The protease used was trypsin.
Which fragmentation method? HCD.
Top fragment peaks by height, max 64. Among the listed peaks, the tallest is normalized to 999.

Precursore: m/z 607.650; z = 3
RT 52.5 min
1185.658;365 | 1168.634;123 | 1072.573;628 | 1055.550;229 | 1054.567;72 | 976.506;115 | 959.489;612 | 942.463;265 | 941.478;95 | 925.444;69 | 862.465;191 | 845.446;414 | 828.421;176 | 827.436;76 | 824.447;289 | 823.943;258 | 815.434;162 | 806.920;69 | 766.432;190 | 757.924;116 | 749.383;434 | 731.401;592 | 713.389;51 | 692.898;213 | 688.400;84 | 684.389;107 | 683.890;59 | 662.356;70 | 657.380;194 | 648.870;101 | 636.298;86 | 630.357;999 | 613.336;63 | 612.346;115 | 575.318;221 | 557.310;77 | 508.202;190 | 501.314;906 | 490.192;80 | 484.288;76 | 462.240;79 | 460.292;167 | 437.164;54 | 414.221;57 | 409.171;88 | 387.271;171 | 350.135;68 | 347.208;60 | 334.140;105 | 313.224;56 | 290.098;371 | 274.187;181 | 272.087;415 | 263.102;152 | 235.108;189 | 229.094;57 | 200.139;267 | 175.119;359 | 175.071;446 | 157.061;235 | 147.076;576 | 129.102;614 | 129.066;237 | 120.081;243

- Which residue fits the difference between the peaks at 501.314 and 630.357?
  That is a gap of 129.043, so it matches glutamate (E) (residue mass 129.043).

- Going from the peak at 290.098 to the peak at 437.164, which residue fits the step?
  With a residue mass of 147.068, phenylalanine (F) matches the gap of 147.066.

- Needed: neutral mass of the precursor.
  M = (m/z − 1.00728) × 3 = 1819.928 Da.

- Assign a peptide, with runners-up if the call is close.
  1. SSDFAKIINNTENLVR	90%

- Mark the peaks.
  immonium F: 120.081
a(2)+: 147.076
b(2)-H2O+: 157.061
b(2)+: 175.071
y(1)+: 175.119
int(AK): 200.139
int(NN): 229.094
int(DF-CO): 235.108
int(DF): 263.102
b(3)-H2O+: 272.087
y(2)+: 274.187
b(3)+: 290.098
int(AKI): 313.224
int(DFA): 334.140
int(FAK): 347.208
int(SDF): 350.135
y(3)+: 387.271
a(4)+: 409.171
y(7)-H2O++: 414.221
b(4)+: 437.164
int(FAKI): 460.292
y(4)-NH3+: 484.288
b(5)-H2O+: 490.192
y(4)+: 501.314
b(5)+: 508.202
y(5)-H2O+: 612.346
y(5)+: 630.357
b(6)+: 636.298
y(11)-NH3++: 648.870
y(11)++: 657.380
y(12)-H2O++: 683.890
y(12)-NH3++: 684.389
y(12)++: 692.898
y(6)-H2O+: 713.389
y(6)+: 731.401
b(7)+: 749.383
y(13)-NH3++: 757.924
y(13)++: 766.432
y(14)-NH3++: 815.434
y(14)++: 823.943
y(14)++ 13C: 824.447
y(7)-H2O+: 827.436
y(7)-NH3+: 828.421
y(7)+: 845.446
b(8)+: 862.465
y(8)-H2O+: 941.478
y(8)-NH3+: 942.463
y(8)+: 959.489
b(9)+: 976.506
y(9)-H2O+: 1054.567
y(9)-NH3+: 1055.550
y(9)+: 1072.573
y(10)-NH3+: 1168.634
y(10)+: 1185.658